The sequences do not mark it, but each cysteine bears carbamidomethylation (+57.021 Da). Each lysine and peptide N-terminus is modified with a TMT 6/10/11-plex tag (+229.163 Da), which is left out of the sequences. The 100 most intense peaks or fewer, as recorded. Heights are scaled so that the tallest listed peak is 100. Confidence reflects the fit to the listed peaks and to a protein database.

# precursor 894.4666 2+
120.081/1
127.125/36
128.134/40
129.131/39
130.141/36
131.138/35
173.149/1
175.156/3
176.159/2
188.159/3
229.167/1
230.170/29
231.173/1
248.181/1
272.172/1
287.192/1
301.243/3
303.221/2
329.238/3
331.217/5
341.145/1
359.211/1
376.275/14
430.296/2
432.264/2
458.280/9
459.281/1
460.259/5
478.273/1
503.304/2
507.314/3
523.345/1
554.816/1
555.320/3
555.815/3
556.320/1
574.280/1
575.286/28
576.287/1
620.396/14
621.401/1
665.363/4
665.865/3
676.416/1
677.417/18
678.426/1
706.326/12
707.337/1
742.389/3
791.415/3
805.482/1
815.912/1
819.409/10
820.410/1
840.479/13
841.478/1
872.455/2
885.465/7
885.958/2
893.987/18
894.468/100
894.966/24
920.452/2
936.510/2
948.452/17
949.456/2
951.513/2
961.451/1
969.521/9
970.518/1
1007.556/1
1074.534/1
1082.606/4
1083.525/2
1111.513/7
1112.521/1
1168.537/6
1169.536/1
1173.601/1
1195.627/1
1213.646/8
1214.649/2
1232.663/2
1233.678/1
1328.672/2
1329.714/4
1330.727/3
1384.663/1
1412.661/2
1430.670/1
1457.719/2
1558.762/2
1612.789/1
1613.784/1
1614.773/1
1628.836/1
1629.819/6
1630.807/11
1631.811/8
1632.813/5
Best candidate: TEDMIEYGPFK
Match probability: 99%
Runners-up: none found
Cleavages seen: 10 of 10
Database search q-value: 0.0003
Neutral mass: 1786.919 Da
Order not fixed by the main ion series: none
What each peak is: 376.275 y1, 523.345 y2, 620.396 y3, 677.417 y4, 840.479 y5, 969.521 y6, 1082.606 y7, 1213.646 y8, 1328.672 y9, 1457.719 y10, 331.217 b1, 460.259 b2, 575.286 b3, 706.326 b4, 819.409 b5, 948.452 b6, 1111.513 b7, 1168.537 b8, 1412.661 b10, 951.513 y6-H2O, 1195.627 y8-H2O, 303.221 a1, 432.264 a2, 791.415 a5, 920.452 a6, 1083.525 a7, 1384.663 a10, 885.465 parent-H2O^2, 894.468 parent^2, 120.081 F immonium, 230.170 cleaved tag, 127.125 tag reporter, 128.134 tag reporter, 129.131 tag reporter, 130.141 tag reporter, 131.138 tag reporter, 231.173 cleaved tag+i, 576.287 b3+i, 621.401 y3+i, 678.426 y4+i, 820.410 b5+i, 841.478 y5+i, 894.966 parent^2+i, 949.456 b6+i, 970.518 y6+i, 1112.521 b7+i, 1169.536 b8+i, 1214.649 y8+i
Looks chimeric with: VEPPQAMNALMK, charge 2, m/z 894.00; its peaks: 458.280 b2, 507.314 y2, 805.482 y5, 1007.556 y7, 1232.663 y9, 1329.714 y10

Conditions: Taxon: Gallus gallus. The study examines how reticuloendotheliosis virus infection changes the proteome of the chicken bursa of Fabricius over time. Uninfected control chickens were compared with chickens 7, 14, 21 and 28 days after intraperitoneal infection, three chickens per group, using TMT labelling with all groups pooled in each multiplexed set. Experimental condition: strain: specific-pathogen-free chicken; material: bursa of Fabricius; fraction: 8. Digestion protease: trypsin. Spectra were acquired by HCD fragmentation; the instrument was Q Exactive Plus.